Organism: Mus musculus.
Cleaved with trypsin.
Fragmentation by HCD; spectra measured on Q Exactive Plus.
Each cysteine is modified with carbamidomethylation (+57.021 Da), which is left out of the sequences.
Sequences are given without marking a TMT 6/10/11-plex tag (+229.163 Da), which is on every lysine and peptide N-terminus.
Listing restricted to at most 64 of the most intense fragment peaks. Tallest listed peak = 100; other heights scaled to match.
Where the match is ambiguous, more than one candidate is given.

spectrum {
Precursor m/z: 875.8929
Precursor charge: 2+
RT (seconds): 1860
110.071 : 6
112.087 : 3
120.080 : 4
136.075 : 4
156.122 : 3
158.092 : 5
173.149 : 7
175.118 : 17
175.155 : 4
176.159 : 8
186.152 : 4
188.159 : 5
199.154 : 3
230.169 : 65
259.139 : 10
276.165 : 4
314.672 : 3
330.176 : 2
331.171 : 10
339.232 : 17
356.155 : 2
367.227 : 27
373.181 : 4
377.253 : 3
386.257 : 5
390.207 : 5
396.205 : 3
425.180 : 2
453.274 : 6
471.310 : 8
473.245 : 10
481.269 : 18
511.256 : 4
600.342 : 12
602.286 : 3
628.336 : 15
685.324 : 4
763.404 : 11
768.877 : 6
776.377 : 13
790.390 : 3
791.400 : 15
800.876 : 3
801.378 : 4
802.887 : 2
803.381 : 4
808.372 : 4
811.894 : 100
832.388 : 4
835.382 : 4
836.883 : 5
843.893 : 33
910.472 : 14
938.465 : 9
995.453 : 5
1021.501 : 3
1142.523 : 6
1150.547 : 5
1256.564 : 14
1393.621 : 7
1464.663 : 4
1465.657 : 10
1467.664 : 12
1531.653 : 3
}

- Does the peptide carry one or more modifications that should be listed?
  Yes. What should be reported: oxidation on M6 and oxidation on M8.

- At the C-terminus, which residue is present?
  Arginine [R].

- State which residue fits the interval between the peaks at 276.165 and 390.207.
  Measured gap 114.042 versus residue mass 114.043: a match to asparagine (N).

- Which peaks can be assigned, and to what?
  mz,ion
175.118,y1
276.165,y2
390.207,y3
367.227,b1
481.269,b2
628.336,b3
791.400,b4
938.465,b5
158.092,y1-NH3
259.139,y2-NH3
373.181,y3-NH3
473.245,y4-CH4SO
602.286,y5-CH4SO
1021.501,b6-CH4SO
1150.547,b7-CH4SO
339.232,a1
453.274,a2
600.342,a3
763.404,a4
910.472,a5
843.893,prec-CH4SO^2
425.180,int(NFY)
110.071,imm H
112.087,imm R-NH3
120.080,imm F
136.075,imm Y
230.169,whole tag

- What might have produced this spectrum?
  HNFYFM[+15.9949]EM[+15.9949]NTR (confident)